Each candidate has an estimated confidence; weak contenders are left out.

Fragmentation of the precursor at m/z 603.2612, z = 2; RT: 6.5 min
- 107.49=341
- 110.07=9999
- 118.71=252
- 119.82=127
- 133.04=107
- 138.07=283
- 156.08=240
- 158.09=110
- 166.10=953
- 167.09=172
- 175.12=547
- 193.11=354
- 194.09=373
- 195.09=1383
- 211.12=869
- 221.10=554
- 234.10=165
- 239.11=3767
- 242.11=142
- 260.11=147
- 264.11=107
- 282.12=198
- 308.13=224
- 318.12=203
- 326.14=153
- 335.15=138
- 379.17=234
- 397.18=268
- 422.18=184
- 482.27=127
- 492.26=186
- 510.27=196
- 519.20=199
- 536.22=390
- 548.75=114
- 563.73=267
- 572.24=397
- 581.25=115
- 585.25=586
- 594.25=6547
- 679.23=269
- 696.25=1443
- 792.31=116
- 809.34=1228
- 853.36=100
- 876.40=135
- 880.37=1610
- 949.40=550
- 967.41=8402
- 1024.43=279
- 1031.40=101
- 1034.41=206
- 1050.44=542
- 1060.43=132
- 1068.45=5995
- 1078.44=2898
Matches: {"HTSALC[Carbamidomethyl]NSC[Carbamidomethyl]R": "almost certain, 99%"}
PTMs: carbamidomethylation on C6 and carbamidomethylation on C9
Elemental formula: C45H76N18O17S2
Monoisotopic mass: 1204.5077 Da
Precursor error: +0.1 ppm
Cleavages seen: 9 of 9
Protein: Talin-1 (TLN1, Q9Y490)
Taxon: Homo sapiens
Neutral mass: 1204.508 Da
Fragment matches: y1+ = 175.12, y2+ = 335.15, y3+ = 422.18, y4+ = 536.22, y5+ = 696.25, y6+ = 809.34, y7+ = 880.37, y8+ = 967.41, y9+ = 1068.45, b2+ = 239.11, b3+ = 326.14, b4+ = 397.18, b5+ = 510.27, b9+ = 1031.40, y1-NH3+ = 158.09, y2-NH3+ = 318.12, y4-NH3+ = 519.20, y5-NH3+ = 679.23, y6-NH3+ = 792.31, y8-H2O+ = 949.40, y9-H2O+ = 1050.44, b2-H2O+ = 221.10, b3-H2O+ = 308.13, b4-H2O+ = 379.17, b5-H2O+ = 492.26, b8-H2O+ = 853.36, a2+ = 211.12, a5+ = 482.27, p-H2O++ = 594.25, imm. H = 110.07, imm. C(cam) = 133.04

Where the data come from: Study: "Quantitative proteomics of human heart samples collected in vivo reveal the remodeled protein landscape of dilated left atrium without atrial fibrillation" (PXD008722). The material is from Homo sapiens. Conditions of this sample: material: right atrium biopsy; clinical group: mitral valve regurgitation; fraction: 5. The protease used was trypsin. These are HCD spectra acquired on Q Exactive.